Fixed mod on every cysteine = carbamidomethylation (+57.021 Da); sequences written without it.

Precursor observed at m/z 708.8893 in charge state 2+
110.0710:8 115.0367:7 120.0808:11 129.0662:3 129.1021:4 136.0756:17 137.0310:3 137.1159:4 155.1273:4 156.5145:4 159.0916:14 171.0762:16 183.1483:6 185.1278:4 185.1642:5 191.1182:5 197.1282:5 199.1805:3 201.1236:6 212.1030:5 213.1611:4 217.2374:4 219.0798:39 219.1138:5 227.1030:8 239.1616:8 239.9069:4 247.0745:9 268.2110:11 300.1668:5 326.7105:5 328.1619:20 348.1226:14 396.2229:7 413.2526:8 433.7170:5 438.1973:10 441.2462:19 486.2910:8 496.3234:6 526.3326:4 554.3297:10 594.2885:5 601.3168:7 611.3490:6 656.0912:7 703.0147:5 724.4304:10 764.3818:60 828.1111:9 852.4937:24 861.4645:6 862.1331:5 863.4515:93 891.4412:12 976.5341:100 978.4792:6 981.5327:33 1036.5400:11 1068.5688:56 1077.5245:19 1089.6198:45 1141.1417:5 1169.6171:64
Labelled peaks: y1 +R[+10.0083] 185.1278; y4 +ITS 486.2910; y5 +D 601.3168; y6 +Y 764.3818; y7 +V 863.4515; y8 +L 976.5341; y9 +L 1089.6198; b2 +GA 129.0662; b5 +AGA 328.1619; b6 +L 441.2462; b7 +L 554.3297; a5 300.1668; a6 413.2526; a7 526.3326; int. LV-CO 185.1642; int. LV 213.1611; Y immonium 136.0756
Putative peptide: GAAGALLVYDITSR[+10.0083]
Confidence: near certain
Alternative assignments: none close
Molecular formula: C56[13C]6H103N13[15N]4O20
Calculated mass: 1415.7648 Da
Mass error: -0.5 ppm
Explained intensity: 44%
Bond coverage: 8 of 13
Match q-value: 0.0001
Observed mass: 1415.764 Da

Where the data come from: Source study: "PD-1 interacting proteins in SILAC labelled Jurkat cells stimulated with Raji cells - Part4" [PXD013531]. The biological source of the sample is Homo sapiens. The sample: strain: Jurkat T cells with heavy-labelled Raji B cells; material: PD-1-OST affinity-purified complexes from cell lysate; extract: Strep-Tactin affinity purification. For digestion, trypsin was used. Measured on Orbitrap Fusion Lumos. Fragment peaks have been charge-reduced to 1+ wherever their charge could be determined.